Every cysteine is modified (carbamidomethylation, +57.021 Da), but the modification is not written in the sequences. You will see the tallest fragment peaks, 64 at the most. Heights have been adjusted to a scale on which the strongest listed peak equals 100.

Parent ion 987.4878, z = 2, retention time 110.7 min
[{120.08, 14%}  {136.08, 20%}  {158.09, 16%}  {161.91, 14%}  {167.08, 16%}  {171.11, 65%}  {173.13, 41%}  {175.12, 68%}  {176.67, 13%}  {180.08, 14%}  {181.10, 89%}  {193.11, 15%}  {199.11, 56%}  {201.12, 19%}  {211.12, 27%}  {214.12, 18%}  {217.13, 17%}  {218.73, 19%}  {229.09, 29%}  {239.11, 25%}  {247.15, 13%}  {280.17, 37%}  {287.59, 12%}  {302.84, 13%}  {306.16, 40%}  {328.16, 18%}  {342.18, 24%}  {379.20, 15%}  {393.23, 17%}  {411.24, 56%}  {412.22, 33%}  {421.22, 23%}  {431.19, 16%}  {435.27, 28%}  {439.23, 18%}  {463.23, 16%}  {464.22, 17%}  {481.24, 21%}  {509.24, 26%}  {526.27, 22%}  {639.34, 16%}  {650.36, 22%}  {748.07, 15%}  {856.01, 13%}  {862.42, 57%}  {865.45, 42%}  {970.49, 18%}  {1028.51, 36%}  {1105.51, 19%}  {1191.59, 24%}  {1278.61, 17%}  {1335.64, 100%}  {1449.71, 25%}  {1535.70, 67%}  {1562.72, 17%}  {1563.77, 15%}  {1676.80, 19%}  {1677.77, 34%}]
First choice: PTVNNLGSYYSQSQFLR (firm)
Mods: none
Formula: C88H132N24O28
Theoretical neutral mass: 1972.9643 Da
Mass error: -1.6 ppm
Intensity explained: 57%
Cleavages seen: 12 of 16
Protein match: ECA polysaccharide chain length modulation protein (wzzE, B4F1V8)
Location: 66-82
Protein's organism: Proteus mirabilis
Order taken from the database: P1-T2, S11-Q12, S13-Q14, F15-L16
Peak labels: y11 at 1335.64, b2-H2O at 181.10, y1 at 175.12, a2 at 171.11, b2 at 199.11, y7 at 865.45, internal TV-CO at 173.13, b3-H2O at 280.17, y8 at 1028.51, b4 at 412.22, internal NN at 229.09, y3 at 435.27, b5-NH3 at 509.24, y9 at 1191.59, internal NNL at 342.18, y5 at 650.36, b5 at 526.27, imm. Y at 136.08, y14 at 1676.80, internal TV at 201.12, internal VNN at 328.16, internal VN at 214.12, y10 at 1278.61, y1-NH3 at 158.09, b6 at 639.34, internal SQSQ at 431.19, imm. F at 120.08

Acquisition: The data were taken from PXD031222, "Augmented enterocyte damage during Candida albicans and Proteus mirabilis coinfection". Species in the dataset: Candida albicans and Proteus mirabilis HI4320. Experimental condition: strain: HI4320; medium: KBM cell culture medium; treatment: none (unconditioned medium); time: 5 h. Digest: trypsin. The mass spectrometer used for acquisition was Q Exactive HF.